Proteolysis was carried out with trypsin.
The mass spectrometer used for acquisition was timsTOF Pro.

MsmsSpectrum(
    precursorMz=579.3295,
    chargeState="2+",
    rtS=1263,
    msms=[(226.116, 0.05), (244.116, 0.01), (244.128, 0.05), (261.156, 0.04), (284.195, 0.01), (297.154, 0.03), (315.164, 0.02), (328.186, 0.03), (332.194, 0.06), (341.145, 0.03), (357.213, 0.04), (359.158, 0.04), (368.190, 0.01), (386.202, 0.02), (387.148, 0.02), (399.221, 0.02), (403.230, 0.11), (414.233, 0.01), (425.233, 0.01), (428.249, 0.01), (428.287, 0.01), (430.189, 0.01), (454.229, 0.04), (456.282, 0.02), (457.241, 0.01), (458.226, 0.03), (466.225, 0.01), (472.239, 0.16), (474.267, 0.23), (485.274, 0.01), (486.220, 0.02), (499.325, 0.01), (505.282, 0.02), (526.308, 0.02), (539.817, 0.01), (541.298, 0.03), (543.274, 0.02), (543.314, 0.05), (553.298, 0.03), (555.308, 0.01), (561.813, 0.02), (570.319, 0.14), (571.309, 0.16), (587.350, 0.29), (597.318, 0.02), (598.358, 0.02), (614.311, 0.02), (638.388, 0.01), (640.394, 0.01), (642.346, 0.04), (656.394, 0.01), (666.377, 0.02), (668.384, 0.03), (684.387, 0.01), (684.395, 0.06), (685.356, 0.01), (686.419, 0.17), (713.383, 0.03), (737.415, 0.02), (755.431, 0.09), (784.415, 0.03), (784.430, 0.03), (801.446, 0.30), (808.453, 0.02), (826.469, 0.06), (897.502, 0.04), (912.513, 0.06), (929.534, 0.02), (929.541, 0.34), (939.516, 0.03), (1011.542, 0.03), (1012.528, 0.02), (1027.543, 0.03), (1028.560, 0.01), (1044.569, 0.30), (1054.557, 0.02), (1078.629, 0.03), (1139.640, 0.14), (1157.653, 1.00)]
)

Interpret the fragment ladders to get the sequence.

The precursor at m/z 579.3295 with charge 2+ has a neutral mass of 1156.644 Da.

y series | from C-terminus | start H2O + H+ (19.018):
y2 261.156: +242.138 = a gap that fits E + L/I, or K + N (order open)
y3 332.194: +71.038 = A
y4 403.230: +71.036 = A
y5 474.267: +71.037 = A
y6 587.350: +113.083 = L/I
y7 686.419: +99.069 = V
y8 801.446: +115.027 = D
y9 929.541: +128.095 = K
y10 1044.569: +115.028 = D
Intact peptide (MH+) less the final y ion: 113.08 = L/I

With a proton (1.007) as the starting point, the b ladder from the N-terminus reads:
b(n) 357.213: +356.206 = a gap, not read here
b(n) 472.239: +115.026 = D
b(n) 571.309: +99.070 = V
b(n) 684.395: +113.086 = L/I
b(n) 755.431: +71.036 = A
b(n) 826.469: +71.038 = A
b(n) 897.502: +71.033 = A
b(n) 1011.542: +114.040 = N
Difference between MH+ less water and the last b ion: 128.10 = K

The peptide matched here is LDKDVIAAANK; its mass is calculated as 1156.645 Da. The ladders do not distinguish L from I.

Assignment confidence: 0.99
Annotated peaks:
y2: 261.16
y3: 332.19
y4: 403.23
y5: 474.27
y6: 587.35
y7: 686.42
y8: 801.45
y9: 929.54
y10: 1044.57
b3: 357.21
b4: 472.24
b5: 571.31
b6: 684.40
b7: 755.43
b8: 826.47
b9: 897.50
b10: 1011.54
y2-NH3: 244.13
y3-NH3: 315.16
y4-NH3: 386.20
y5-NH3: 457.24
y8-NH3: 784.42
y9-NH3: 912.51
y10-NH3: 1027.54
b4-H2O: 454.23
b5-H2O: 553.30
b6-H2O: 666.38
b7-H2O: 737.42
b8-H2O: 808.45
a5: 543.31
a6: 656.39
precursor-H2O^2+: 570.32
precursor: 1157.65
internal VIA: 284.20
internal DVI: 328.19
internal DKD: 359.16
internal DVIA: 399.22
internal KDVI: 456.28
internal DKDV: 458.23